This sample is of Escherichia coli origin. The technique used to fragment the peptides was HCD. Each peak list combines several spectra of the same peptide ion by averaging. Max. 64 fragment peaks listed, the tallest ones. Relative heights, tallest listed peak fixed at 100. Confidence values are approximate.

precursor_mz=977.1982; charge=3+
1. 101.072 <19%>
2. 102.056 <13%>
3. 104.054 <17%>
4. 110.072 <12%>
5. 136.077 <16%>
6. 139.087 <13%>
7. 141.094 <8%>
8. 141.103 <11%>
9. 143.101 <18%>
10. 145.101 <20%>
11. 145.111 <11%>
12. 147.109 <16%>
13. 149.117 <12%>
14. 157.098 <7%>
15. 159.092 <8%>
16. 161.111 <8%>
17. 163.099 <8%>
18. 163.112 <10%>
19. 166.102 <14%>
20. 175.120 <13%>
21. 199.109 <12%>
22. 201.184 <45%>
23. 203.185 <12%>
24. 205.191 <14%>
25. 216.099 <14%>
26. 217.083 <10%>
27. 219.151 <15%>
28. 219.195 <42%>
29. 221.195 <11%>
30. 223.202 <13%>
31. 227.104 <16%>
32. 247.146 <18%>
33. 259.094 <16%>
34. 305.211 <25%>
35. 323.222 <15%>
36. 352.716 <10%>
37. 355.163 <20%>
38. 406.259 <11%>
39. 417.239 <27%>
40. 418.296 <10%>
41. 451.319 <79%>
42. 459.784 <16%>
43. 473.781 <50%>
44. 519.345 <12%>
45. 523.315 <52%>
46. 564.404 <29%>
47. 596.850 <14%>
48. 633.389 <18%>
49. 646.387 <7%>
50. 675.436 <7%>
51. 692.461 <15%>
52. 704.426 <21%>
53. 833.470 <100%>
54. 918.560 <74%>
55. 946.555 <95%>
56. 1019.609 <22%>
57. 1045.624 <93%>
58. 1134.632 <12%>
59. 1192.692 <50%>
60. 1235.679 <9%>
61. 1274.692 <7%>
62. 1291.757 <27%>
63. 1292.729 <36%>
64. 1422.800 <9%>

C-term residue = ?
Lysine, K.

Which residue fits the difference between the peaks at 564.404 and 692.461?
The difference is 128.057, which corresponds to glutamine (Q), residue mass 128.059.

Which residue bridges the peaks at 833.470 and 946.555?
Measured gap 113.085 versus residue mass 113.084: a match to leucine or isoleucine (L/I).

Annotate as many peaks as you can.
101.072 is imm Q; 102.056 is imm E; 104.054 is imm M; 199.109 is int. TP; 216.099 is int. SQ; 217.083 is int. TD; 219.151 is int. VF-CO; 227.104 is int. PE; 247.146 is int. VF; 305.211 is cleaved tag; 355.163 is int. PEQ; 406.259 is b1; 451.319 is y1; 459.784 is y5^2; 519.345 is b2; 564.404 is y2; 633.389 is b3; 675.436 is y3-NH3; 692.461 is y3; 704.426 is b4; 833.470 is b5; 918.560 is y5; 946.555 is b6; 1019.609 is y6; 1045.624 is b7; 1134.632 is y7; 1192.692 is b8; 1235.679 is y8; 1291.757 is b9; 1422.800 is b10

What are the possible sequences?
[iTRAQ8plex]-TLNAEIVFVMSQGTDTPEQLK[iTRAQ8plex] (very high, 99%)

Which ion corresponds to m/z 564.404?
At m/z 564.404: y2, corresponding to the last 2 residues (LK), charge 1+.

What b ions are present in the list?
b1, b2, b3, b4, b5, b6, b7, b8, b9 and b10.